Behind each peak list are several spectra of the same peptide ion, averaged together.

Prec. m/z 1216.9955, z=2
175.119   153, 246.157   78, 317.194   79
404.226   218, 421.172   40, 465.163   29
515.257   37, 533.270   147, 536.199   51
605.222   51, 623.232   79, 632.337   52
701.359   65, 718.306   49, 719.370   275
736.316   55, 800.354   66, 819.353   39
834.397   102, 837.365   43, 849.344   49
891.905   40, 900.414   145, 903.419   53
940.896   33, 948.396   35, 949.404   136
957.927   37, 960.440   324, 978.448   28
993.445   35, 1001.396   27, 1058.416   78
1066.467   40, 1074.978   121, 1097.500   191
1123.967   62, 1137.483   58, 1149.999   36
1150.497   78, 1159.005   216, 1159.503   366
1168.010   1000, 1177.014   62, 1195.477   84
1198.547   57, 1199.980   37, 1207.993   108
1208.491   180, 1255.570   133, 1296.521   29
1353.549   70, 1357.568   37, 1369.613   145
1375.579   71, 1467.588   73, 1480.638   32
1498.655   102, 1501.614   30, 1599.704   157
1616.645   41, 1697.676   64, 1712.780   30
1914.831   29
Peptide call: ADYADSLTENGTHGS[Phospho]DSVESAAR
ID confidence: 0.99
PTMs: phosphorylation on S15 | Matched intensity: 85% | Bonds covered: 20 of 22 | Residues whose order the peaks leave open: A1-D2, Y3-A4
What each peak is: y1 175.119 | y2 246.157 | y3 317.194 | y4 404.226 | b4 421.172 | DYAD internal 465.163 | y5-H2O 515.257 | y5 533.270 | b5 536.199 | b6-H2O 605.222 | b6 623.232 | y6 632.337 | y7-H2O 701.359 | b7-H2O 718.306 | y7 719.370 | b7 736.316 | y16-H3PO4++ 800.354 | b8-H2O 819.353 | y8 834.397 | b8 837.365 | y16++ 849.344 | y18-H3PO4++ 900.414 | y9-H3PO4 903.419 | y18-NH3++ 940.896 | b9-H2O 948.396 | y18++ 949.404 | y19-H3PO4++ 957.927 | y10-H3PO4 960.440 | y20-H3PO4++ 993.445 | y9 1001.396 | y10 1058.416 | y21-H3PO4++ 1074.978 | y11-H3PO4 1097.500 | y21++ 1123.967 | parent-H3PO4++ 1168.010 | y11 1195.477 | y12-H3PO4 1198.547 | parent-H2O++ 1207.993 | parent-NH3++ 1208.491 | y13-H3PO4 1255.570 | y12 1296.521 | y13 1353.549 | b13-H2O 1357.568 | y14-H3PO4 1369.613 | b13 1375.579 | y14 1467.588 | y15-H3PO4 1498.655 | b15-H3PO4 1501.614 | y16-H3PO4 1599.704 | b16-H3PO4 1616.645 | y16 1697.676 | y17-H3PO4 1712.780 | y19-H3PO4 1914.831

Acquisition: Material from Escherichia coli was analysed. Fragmented using HCD.